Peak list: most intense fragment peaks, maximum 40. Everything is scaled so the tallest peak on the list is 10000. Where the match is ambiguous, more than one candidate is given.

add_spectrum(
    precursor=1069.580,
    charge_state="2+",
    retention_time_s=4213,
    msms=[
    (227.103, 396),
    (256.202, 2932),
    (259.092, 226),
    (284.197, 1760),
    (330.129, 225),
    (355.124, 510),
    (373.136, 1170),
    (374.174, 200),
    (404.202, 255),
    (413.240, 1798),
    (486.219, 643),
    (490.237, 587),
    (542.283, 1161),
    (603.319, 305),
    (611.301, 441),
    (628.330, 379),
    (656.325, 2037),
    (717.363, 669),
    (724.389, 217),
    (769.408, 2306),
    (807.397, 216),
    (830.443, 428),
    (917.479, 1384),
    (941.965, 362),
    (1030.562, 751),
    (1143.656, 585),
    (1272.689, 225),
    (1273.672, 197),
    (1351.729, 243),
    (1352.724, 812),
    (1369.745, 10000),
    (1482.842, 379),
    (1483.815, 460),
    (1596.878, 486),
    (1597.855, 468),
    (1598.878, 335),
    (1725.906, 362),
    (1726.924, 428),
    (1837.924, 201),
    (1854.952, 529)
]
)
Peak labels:
m/z 490.237: y4+
m/z 603.319: y5+
m/z 717.363: y6+
m/z 830.443: y7+
m/z 917.479: y8+
m/z 1030.562: y9+
m/z 1143.656: y10+
m/z 1272.689: y11+
m/z 1369.745: y12+
m/z 1482.842: y13+
m/z 1596.878: y14+
m/z 1725.906: y15+
m/z 1854.952: y16+
m/z 284.197: b2+
m/z 413.240: b3+
m/z 542.283: b4+
m/z 656.325: b5+
m/z 769.408: b6+
m/z 628.330: y11-NH3++
m/z 1351.729: y12-H2O+
m/z 1352.724: y12-NH3+
m/z 1837.924: y16-NH3+
m/z 256.202: a2+
m/z 227.103: int. PE
m/z 259.092: int. EE
m/z 355.124: int. EEN-H2O
m/z 373.136: int. EEN
m/z 486.219: int. IEEN
m/z 1726.924: y15+ isotope
Ranked matches:
1. [Carbamidomethyl]-IIEENIPELLSLNLSNNR	70%

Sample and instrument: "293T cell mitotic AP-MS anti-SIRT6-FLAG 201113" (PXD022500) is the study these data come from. The material is from Homo sapiens. Paclitaxel-arrested 293T cells lysed, anti-FLAG immunoprecipitation, SDS-PAGE, in-gel tryptic digestion; nano-LC C18 120 min gradient, Q Exactive HF-X DDA, ion trap CID MS/MS; Sequest HT/Proteome Discoverer and SAINT scoring. Experimental condition: strain: HEK293T; material: cells; treatment: paclitaxel (mitotic arrest); time: mitosis; medium: DMEM with 10% fetal bovine serum; extract: anti-FLAG immunoprecipitation, in-gel digest. The proteins were cleaved with trypsin. Ion dissociation was performed by HCD.